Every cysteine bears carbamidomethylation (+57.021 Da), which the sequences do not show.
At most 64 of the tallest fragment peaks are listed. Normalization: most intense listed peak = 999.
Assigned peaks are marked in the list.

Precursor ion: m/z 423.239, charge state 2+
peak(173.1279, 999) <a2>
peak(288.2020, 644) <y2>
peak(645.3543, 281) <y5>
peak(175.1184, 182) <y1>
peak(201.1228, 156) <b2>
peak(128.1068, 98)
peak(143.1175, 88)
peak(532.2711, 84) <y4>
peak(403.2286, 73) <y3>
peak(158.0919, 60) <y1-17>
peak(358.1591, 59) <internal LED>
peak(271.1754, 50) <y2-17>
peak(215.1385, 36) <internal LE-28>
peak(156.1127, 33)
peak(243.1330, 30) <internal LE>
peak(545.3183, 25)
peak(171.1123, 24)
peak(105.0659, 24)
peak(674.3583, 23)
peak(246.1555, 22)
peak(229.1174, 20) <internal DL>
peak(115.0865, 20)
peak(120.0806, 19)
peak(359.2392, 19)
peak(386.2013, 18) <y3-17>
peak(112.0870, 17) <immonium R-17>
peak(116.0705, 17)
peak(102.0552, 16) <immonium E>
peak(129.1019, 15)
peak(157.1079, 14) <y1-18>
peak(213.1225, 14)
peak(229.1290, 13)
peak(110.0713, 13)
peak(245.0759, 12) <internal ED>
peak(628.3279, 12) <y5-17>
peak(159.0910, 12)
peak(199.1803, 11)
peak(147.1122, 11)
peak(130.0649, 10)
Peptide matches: {"SILEDLR": "more likely than not, 80%", "TVIEDIR": "less likely, 5%"}

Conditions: The sample material stems from Rattus norvegicus. Conditions of this sample: method: nanoLC-MS/MS, data-dependent acquisition, label-free. Enzymatic digestion was performed using trypsin.